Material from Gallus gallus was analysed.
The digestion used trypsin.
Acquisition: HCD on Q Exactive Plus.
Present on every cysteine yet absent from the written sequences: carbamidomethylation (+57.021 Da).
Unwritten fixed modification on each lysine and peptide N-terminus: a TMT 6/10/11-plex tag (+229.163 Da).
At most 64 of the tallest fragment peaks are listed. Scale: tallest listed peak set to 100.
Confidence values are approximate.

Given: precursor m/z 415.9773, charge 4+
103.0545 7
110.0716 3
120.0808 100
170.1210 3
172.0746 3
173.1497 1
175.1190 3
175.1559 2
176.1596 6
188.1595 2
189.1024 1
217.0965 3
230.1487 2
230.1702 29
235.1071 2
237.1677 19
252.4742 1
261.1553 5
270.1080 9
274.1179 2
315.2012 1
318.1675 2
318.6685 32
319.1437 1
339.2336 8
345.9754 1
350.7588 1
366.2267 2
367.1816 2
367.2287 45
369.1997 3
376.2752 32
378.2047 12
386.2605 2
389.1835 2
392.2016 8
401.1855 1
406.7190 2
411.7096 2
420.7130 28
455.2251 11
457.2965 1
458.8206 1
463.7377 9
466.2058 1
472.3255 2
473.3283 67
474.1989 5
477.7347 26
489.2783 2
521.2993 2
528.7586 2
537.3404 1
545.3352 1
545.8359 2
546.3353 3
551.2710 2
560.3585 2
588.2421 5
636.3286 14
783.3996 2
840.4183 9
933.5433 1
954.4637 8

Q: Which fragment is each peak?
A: 376.2752 (y1); 473.3283 (y2); 237.1677 (y2^2+); 560.3585 (y3); 367.2287 (b1); 521.2993 (b3); 261.1553 (b3^2+); 636.3286 (b4); 318.6685 (b4^2+); 783.3996 (b5); 392.2016 (b5^2+); 840.4183 (b6); 420.7130 (b6^2+); 954.4637 (b7); 477.7347 (b7^2+); 551.2710 (b8^2+); 411.7096 (b6-H2O^2+); 339.2336 (a1); 217.0965 (internal FS-H2O); 235.1071 (internal FS); 270.1080 (internal PGD); 466.2058 (internal FGNF); 474.1989 (internal PGDFG); 588.2421 (internal PGDFGN); 110.0716 (immonium H); 120.0808 (immonium F); 230.1702 (whole tag)

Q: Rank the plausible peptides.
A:
  HPGDFGNFSPK (99%)

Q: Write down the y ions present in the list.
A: y1, y2 and y3.